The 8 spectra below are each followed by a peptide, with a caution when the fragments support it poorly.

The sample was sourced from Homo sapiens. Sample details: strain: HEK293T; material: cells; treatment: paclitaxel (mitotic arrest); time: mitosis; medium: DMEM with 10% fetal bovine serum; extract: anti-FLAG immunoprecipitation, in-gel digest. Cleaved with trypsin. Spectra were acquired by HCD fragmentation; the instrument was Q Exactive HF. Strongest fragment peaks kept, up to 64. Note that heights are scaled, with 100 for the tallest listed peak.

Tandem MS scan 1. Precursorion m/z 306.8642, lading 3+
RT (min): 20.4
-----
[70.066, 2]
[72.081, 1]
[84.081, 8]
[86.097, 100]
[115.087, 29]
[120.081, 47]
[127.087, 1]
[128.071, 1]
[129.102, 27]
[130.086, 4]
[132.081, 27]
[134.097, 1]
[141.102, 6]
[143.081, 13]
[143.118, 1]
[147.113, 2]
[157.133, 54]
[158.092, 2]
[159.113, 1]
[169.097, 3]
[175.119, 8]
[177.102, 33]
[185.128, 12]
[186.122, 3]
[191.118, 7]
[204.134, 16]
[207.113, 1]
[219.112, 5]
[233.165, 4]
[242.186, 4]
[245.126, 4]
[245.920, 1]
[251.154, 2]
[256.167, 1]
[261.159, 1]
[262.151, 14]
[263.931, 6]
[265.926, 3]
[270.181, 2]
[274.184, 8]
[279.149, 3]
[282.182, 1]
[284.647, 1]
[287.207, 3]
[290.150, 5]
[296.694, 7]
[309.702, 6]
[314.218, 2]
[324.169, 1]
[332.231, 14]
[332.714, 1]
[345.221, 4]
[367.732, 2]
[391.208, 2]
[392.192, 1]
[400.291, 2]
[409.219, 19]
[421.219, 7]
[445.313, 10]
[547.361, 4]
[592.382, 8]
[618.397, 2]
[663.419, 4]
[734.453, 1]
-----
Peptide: ALAAFLK(+57.02)K
Probability: 75%
Neutral mass: 917.571 Da
Labelled peaks: 147.113 [y1], 332.231 [y2], 445.313 [y3], 592.382 [y4], 296.694 [y4++], 663.419 [y5], 734.453 [y6], 367.732 [y6++], 185.128 [b2], 256.167 [b3], 129.102 [y1-H2O], 130.086 [y1-NH3], 314.218 [y2-H2O], 157.133 [a2], 115.087 [internal AA-CO], 143.081 [internal AA], 191.118 [internal AF-CO], 219.112 [internal AF], 233.165 [internal FL-CO], 261.159 [internal FL], 290.150 [internal AAF], 84.081 [immonium K-NH3], 86.097 [immonium L/I], 120.081 [immonium F]

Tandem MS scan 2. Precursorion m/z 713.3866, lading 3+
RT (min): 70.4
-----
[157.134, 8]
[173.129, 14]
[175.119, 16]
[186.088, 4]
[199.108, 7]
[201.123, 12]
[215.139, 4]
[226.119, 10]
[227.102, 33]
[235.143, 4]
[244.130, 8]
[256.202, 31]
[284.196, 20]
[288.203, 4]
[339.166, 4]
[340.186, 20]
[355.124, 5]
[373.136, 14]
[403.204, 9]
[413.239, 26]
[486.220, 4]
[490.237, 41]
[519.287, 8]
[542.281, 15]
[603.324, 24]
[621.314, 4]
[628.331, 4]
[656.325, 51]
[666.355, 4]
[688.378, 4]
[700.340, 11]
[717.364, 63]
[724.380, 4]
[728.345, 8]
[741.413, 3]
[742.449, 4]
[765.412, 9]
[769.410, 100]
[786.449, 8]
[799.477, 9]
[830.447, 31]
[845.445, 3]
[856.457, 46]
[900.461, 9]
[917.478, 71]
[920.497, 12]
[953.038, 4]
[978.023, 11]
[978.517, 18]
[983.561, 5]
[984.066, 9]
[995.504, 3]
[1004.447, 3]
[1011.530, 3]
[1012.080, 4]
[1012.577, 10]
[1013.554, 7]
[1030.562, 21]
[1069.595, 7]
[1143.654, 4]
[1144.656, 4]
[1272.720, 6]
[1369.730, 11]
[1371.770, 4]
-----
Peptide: (+57.02)-IIEENIPELLSLNLSNNR
Probability: 75%
Neutral mass: 2137.138 Da
Labelled peaks: 175.119 [y1], 403.204 [y3], 490.237 [y4], 603.324 [y5], 717.364 [y6], 830.447 [y7], 917.478 [y8], 1030.562 [y9], 1143.654 [y10], 284.196 [b2], 413.239 [b3], 542.281 [b4], 656.325 [b5], 769.410 [b6], 995.504 [b8], 700.340 [y6-NH3], 900.461 [y8-NH3], 628.331 [y11-NH3++], 256.202 [a2], 741.413 [a6], 173.129 [internal LS-CO], 199.108 [internal PE-CO], 201.123 [internal LS], 227.102 [internal PE], 340.186 [internal IPE], 355.124 [internal EEN-H2O], 373.136 [internal EEN], 486.220 [internal IEEN], 1144.656 [y10 iso1]

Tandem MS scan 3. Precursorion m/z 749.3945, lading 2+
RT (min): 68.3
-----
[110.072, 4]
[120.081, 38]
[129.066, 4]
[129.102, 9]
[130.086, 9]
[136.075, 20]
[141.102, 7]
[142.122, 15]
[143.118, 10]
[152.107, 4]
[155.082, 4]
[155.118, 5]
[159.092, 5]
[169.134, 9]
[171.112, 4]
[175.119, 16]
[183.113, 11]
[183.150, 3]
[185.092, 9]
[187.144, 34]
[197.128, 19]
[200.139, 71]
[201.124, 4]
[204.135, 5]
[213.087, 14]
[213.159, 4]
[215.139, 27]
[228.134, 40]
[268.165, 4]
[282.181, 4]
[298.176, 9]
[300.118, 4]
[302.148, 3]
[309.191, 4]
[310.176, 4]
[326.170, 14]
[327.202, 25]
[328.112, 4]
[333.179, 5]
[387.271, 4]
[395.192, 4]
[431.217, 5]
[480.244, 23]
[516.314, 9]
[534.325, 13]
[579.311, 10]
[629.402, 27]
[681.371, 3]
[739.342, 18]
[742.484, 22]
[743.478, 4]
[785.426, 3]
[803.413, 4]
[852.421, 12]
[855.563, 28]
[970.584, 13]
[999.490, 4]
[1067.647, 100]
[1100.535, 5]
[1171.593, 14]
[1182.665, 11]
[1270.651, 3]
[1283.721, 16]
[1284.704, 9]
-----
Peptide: NLVATFIC(+57.02)VFE(+57.02)K
Probability: 70%
Neutral mass: 1496.774 Da
Labelled peaks: 333.179 [y2], 480.244 [y3], 579.311 [y4], 739.342 [y5], 852.421 [y6], 999.490 [y7], 1100.535 [y8], 1171.593 [y9], 1270.651 [y10], 228.134 [b2], 327.202 [b3], 129.102 [y1-H2O], 130.086 [y1-NH3], 309.191 [b3-H2O], 310.176 [b3-NH3], 200.139 [a2], 120.081 [immonium F]

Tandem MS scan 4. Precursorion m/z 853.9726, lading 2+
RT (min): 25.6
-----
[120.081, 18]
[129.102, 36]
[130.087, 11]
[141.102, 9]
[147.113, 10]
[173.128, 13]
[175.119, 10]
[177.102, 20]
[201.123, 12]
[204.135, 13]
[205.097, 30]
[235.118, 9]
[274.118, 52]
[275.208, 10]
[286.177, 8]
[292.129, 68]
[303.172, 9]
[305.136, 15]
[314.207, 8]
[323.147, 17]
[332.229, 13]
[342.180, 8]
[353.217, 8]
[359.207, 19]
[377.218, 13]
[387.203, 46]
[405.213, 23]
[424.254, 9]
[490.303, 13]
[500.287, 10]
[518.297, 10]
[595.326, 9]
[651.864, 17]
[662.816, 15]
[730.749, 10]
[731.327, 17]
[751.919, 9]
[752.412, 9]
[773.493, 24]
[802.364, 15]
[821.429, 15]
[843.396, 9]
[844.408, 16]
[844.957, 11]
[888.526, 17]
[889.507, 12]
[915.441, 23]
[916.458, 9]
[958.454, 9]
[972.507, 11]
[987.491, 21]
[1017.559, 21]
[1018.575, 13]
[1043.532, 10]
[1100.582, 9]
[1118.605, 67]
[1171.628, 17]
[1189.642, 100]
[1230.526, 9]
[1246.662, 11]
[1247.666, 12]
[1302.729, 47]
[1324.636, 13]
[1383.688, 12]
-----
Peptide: GFSLLATEDKEALK(+57.02)K
Probability: 40%
Other contenders: GFSLLATEDK(+57.02)EALKK (prob. 25%); GFSLLATEDKE(+57.02)ALKK (prob. 10%)
Neutral mass: 1705.931 Da
Labelled peaks (first sequence): 147.113 [y1], 332.229 [y2], 773.493 [y6], 1017.559 [y8], 1118.605 [y9], 1189.642 [y10], 595.326 [y10++], 1302.729 [y11], 651.864 [y11++], 751.919 [y13++], 205.097 [b2], 292.129 [b3], 405.213 [b4], 518.297 [b5], 129.102 [y1-H2O], 130.087 [y1-NH3], 1171.628 [y10-H2O], 274.118 [b3-H2O], 387.203 [b4-H2O], 500.287 [b5-H2O], 177.102 [a2], 377.218 [a4], 490.303 [a5], 844.957 [prec-H2O++], 173.128 [internal SL-CO], 201.123 [internal SL], 286.177 [internal LAT], 314.207 [internal SLL], 120.081 [immonium F]

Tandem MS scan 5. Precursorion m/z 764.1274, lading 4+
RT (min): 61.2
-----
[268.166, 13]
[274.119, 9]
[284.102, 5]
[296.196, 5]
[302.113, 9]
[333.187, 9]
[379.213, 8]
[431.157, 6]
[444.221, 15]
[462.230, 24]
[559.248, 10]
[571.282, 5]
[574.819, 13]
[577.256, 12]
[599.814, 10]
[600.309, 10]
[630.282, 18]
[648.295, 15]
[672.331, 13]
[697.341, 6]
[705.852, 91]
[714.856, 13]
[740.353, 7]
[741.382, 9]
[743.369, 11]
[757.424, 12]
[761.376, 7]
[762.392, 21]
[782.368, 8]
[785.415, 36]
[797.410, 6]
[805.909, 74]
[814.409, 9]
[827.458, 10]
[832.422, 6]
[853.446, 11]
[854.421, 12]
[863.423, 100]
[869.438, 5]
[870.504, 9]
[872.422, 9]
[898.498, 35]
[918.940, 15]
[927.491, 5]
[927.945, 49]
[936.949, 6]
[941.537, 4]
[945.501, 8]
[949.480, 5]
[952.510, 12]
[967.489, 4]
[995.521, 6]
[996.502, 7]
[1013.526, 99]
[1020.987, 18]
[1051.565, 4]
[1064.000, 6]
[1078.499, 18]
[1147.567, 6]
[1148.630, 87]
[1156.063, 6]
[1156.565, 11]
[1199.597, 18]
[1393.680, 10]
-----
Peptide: no confident match
Neutral mass: 3052.480 Da

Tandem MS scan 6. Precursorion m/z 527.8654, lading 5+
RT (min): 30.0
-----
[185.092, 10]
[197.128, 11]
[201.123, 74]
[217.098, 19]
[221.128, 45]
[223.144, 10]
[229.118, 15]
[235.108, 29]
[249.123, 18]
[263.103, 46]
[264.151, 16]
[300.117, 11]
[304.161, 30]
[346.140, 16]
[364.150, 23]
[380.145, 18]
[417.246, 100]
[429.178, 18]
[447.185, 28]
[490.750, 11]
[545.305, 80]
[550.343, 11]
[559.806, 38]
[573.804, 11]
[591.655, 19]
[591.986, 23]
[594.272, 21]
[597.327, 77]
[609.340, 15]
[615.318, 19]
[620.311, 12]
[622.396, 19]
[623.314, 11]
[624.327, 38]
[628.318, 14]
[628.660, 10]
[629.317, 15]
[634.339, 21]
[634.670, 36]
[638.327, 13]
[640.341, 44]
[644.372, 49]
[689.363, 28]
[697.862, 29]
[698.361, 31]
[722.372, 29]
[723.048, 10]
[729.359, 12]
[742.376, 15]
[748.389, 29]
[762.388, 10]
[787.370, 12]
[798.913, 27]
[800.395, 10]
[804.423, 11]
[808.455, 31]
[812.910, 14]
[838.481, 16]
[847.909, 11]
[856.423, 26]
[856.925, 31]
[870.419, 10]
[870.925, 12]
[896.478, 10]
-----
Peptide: FDTTFESARPTQTHM(+57.02)ALVQLER
Probability: 25%
Other contenders: FDTTFESARPTQTH(+57.02)MALVQLER (prob. 10%)
Neutral mass: 2634.291 Da
Labelled peaks (first sequence): 304.161 [y2], 417.246 [y3], 545.305 [y4], 644.372 [y5], 263.103 [b2], 364.150 [b3], 264.151 [y4-H2O++], 346.140 [b3-H2O], 447.185 [b4-H2O], 235.108 [a2]

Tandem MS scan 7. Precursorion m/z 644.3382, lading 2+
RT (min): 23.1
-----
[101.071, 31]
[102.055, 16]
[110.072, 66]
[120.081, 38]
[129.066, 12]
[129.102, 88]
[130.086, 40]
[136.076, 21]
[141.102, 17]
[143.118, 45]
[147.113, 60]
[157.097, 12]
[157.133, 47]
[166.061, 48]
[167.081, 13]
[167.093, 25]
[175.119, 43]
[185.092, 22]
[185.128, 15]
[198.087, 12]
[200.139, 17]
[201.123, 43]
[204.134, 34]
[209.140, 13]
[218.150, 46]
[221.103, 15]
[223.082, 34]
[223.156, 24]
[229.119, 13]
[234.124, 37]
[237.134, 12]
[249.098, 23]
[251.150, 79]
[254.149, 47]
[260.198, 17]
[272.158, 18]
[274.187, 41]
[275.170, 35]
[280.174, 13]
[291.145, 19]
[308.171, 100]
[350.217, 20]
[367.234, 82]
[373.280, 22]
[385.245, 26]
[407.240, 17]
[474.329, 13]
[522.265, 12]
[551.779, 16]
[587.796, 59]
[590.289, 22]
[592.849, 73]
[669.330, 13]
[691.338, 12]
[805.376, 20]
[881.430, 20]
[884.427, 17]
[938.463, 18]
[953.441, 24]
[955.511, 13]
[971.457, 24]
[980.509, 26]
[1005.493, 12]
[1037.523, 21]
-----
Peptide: IH(+57.02)VDFSQSVAK
Probability: 55%
Other contenders: IHVD(+57.02)FSQSVAK (prob. 15%)
Neutral mass: 1286.662 Da
Labelled peaks (first sequence): 147.113 [y1], 218.150 [y2], 881.430 [y8], 980.509 [y9], 587.796 [y10++], 308.171 [b2], 407.240 [b3], 522.265 [b4], 669.330 [b5], 884.427 [b7], 971.457 [b8], 129.102 [y1-H2O], 130.086 [y1-NH3], 200.139 [y2-H2O], 201.123 [y2-NH3], 953.441 [b8-H2O], 280.174 [a2], 101.071 [immonium Q], 110.072 [immonium H], 120.081 [immonium F]

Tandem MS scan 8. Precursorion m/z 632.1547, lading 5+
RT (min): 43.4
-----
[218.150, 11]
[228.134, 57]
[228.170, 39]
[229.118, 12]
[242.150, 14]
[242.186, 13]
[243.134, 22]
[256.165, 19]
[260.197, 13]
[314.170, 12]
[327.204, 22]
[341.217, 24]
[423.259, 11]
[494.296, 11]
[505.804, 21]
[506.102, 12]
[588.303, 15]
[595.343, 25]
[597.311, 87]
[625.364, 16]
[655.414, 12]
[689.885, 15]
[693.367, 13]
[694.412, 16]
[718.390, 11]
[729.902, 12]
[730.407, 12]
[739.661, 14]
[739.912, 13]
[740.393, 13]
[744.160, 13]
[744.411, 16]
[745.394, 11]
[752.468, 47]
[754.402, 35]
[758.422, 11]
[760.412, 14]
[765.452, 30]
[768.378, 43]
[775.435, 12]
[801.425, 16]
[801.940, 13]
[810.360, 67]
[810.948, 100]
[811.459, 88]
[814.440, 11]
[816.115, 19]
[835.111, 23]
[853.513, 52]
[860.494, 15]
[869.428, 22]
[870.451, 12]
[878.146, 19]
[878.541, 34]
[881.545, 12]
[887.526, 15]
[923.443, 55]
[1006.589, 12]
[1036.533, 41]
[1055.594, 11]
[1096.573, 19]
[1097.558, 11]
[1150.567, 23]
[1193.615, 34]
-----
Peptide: ALEVIKPAHILQEKEEQH(+57.02)QLAVTAYLK
Probability: 5%
Other contenders: ALEVIKPAH(+57.02)ILQEKEEQHQLAVTAYLK (prob. 5%); ALEVIKPAHILQEK(+57.02)EEQHQLAVTAYLK (prob. 5%); ALEVIK(+57.02)PAHILQEKEEQHQLAVTAYLK (prob. 5%)
Neutral mass: 3155.737 Da
Labelled peaks (first sequence): 260.197 [y2], 423.259 [y3], 494.296 [y4], 595.343 [y5], 694.412 [y6], 765.452 [y7], 878.541 [y8], 1006.589 [y9], 835.111 [y21+++], 314.170 [b3], 760.412 [b19+++], 242.186 [y2-H2O]